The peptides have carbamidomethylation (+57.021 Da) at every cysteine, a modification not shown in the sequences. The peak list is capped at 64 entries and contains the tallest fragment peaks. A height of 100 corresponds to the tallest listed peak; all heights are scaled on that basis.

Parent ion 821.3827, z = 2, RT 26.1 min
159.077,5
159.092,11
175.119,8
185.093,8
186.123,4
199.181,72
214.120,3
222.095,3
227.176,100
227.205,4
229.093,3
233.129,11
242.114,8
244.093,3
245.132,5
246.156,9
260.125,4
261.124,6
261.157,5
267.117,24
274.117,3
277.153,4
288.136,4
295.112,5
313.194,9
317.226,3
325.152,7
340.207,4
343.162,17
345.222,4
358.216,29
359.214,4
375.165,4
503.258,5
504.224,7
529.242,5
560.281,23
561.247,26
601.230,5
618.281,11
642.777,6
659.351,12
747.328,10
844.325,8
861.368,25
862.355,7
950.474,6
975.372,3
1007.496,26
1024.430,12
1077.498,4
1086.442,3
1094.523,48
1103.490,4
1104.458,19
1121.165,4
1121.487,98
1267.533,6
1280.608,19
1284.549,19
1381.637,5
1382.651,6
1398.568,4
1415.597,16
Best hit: LIMYPYNENNENK (confident)
Mods: none; Chemical formula: C72H108N18O24S; Error: +0.2 ppm; Share of listed intensity explained: 63%; Backbone bonds with an ion: 8 of 12; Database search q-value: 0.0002; Residues the ladder does not order: N9-E11, N12-K13
Peak identities: 199.18 = a2 | 227.18 = b2 | 229.09 = NN internal | 233.13 = YP-CO internal | 244.09 = NE internal | 245.13 = IM internal | 261.12 = YP internal | 261.16 = y2 | 267.12 = MY-CO internal | 295.11 = MY internal | 340.21 = b3-H2O | 358.22 = b3 | 375.17 = PYN internal | 561.25 = y9++ | 618.28 = y5 | 642.78 = y10++ | 747.33 = y6 | 861.37 = y7 | 1024.43 = y8 | 1103.49 = y9-H2O | 1104.46 = y9-NH3 | 1121.49 = y9 | 1267.53 = y10-NH3 | 1284.55 = y10 | 1398.57 = y11-NH3 | 1415.60 = y11

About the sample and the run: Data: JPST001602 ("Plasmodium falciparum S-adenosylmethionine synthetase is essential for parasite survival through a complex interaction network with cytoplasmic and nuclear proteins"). Experimental condition: organism: Plasmodium falciparum; strain: NF54; extract: streptavidin pull-down of biotinylated proteins; method: nanoLC-MS/MS Orbitrap Exploris 480 DDA positive mode. The proteins underwent trypsin digestion. For these spectra the fragmentation method was HCD.